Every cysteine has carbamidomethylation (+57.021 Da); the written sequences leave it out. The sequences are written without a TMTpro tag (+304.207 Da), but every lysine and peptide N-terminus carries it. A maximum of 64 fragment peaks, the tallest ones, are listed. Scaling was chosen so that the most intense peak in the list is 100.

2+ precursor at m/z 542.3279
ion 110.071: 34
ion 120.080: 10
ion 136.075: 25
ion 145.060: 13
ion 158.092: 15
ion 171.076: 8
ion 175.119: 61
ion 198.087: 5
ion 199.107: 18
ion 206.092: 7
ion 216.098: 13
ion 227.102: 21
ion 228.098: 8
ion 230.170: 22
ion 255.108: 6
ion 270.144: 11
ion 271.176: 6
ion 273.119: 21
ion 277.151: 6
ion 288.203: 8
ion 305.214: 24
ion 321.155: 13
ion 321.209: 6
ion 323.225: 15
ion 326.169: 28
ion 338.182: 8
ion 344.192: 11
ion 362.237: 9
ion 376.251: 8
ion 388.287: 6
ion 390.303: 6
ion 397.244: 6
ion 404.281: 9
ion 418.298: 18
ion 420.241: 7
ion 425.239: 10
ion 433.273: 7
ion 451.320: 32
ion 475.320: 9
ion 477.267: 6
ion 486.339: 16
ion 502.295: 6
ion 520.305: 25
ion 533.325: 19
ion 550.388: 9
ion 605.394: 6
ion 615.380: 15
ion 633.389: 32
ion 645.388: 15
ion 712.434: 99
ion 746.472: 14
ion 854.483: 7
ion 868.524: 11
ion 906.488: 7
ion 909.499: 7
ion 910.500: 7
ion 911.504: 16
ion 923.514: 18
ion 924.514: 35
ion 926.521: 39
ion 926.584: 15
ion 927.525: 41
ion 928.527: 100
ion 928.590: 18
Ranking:
- GASLIYR, probability 0.85
- GASLLYR, probability 0.10
The sequence fits with Ile and with Leu.
Calculated monoisotopic mass: 1082.6409 Da; Precursor mass error: +0.3 ppm; Explained intensity: 25%; Backbone bonds with an ion: 6 of 6; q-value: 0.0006; Order not fixed by the main ion series: none
Marked peaks (first sequence):
mz,ion
136.08,Imm-Y
158.09,y1-NH3
175.12,y1
305.21,intact tag
321.16,y2-NH3
338.18,y2
362.24,b1
433.27,b2
477.27,SLIY internal
502.30,b3-H2O
520.31,b3
533.33,precursor-H2O 2+
605.39,a4
615.38,b4-H2O
633.39,b4
746.47,b5

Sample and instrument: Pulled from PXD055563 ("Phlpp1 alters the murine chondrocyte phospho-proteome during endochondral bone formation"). Sample source (organism): Mus musculus. The sample: material: chondrocytes; extract: total protein (unenriched); fraction: 10. enzyme=trypsin. Acquisition instrument: Orbitrap Fusion Lumos.